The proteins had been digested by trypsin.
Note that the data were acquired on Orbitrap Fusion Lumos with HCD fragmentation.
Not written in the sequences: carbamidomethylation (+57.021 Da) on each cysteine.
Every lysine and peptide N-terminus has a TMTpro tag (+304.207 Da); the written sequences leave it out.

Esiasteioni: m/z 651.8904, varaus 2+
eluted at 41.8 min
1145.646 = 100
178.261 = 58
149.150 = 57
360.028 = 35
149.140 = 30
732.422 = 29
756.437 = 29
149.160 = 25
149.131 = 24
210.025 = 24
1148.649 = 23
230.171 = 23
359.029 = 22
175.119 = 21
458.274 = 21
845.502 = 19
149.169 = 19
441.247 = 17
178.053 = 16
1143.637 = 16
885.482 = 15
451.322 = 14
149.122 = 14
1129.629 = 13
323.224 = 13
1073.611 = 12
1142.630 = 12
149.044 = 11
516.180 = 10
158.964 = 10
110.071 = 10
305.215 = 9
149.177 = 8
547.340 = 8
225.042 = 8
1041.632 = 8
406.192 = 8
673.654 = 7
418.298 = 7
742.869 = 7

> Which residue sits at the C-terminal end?
It is arginine (R).

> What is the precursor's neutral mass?
1301.766 Da [(m/z − 1.00728) × 2].

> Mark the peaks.
175.119 (y1); 305.215 (whole tag); 418.298 (b1); 441.247 (y4-NH3); 458.274 (y4); 547.340 (b2); 732.422 (b4); 756.437 (y7); 845.502 (b5); 885.482 (y8); 1041.632 (b7)

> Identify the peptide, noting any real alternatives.
LEGQIPVSR 0.99